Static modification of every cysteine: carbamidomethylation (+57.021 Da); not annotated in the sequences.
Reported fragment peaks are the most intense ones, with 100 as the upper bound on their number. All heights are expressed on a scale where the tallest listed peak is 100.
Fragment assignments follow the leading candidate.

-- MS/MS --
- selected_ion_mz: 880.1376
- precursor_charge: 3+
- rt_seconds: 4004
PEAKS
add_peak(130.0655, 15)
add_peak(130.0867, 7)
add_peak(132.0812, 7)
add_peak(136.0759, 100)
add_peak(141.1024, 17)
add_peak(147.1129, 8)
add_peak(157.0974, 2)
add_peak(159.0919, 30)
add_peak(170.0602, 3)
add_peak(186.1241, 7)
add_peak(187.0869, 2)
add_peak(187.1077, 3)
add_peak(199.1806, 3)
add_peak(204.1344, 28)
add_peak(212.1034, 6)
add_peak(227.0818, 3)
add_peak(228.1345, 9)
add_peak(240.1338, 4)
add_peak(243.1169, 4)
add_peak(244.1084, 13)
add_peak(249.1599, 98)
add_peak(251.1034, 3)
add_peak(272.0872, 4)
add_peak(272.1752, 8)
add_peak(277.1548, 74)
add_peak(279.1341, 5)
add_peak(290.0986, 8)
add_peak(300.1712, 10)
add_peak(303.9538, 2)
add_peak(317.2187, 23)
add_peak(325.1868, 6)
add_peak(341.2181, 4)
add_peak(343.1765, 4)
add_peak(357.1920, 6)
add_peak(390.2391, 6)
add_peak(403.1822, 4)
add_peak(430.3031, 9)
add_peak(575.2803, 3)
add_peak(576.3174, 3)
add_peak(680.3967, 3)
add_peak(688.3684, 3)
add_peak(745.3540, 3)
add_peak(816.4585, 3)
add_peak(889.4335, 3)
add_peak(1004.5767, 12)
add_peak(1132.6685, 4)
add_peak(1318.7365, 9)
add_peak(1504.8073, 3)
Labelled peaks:
147.1129: y1
204.1344: y2
317.2187: y3
430.3031: y4
680.3967: y6
1004.5767: y9
1132.6685: y10
1318.7365: y12
1504.8073: y13
277.1548: b2
390.2391: b3
576.3174: b4
130.0867: y1-NH3
186.1241: y2-H2O
187.1077: y2-NH3
249.1599: a2
157.0974: int GV
212.1034: int PN
228.1345: int NI
244.1084: int WG
251.1034: int SY
272.0872: int SSD-H2O
272.1752: int IW-CO
290.0986: int SSD
300.1712: int IW
325.1868: int PNI
343.1765: int WGV
357.1920: int IWG
403.1822: int SSDL
575.2803: int PNISY
688.3684: int PNISYI
136.0759: immonium Y
159.0919: immonium W
ID: YLIWGVSSDLWGEKPNISYIIGK, probability 99%
Formula: C126H188N28O34
Monoisotopic mass: 2637.3843 Da
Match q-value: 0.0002
Source protein: Complement C3 (C3, A0A9L0RG95)
Residues: 1675-1697
Observed mass: 2637.391 Da
Residues whose order the peaks leave open: Y1-L2, G5-L10, G12-E13, P15-I17, S18-Y19

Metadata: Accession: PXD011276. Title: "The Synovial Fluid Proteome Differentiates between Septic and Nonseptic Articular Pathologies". Organism of origin: Equus caballus. Recorded for this sample: material: synovial fluid; health: healthy; collection: post mortem, abattoir; extract: ProteoMiner low-abundance protein enrichment, on-bead tryptic digest. Digest: trypsin. MS used: Q Exactive.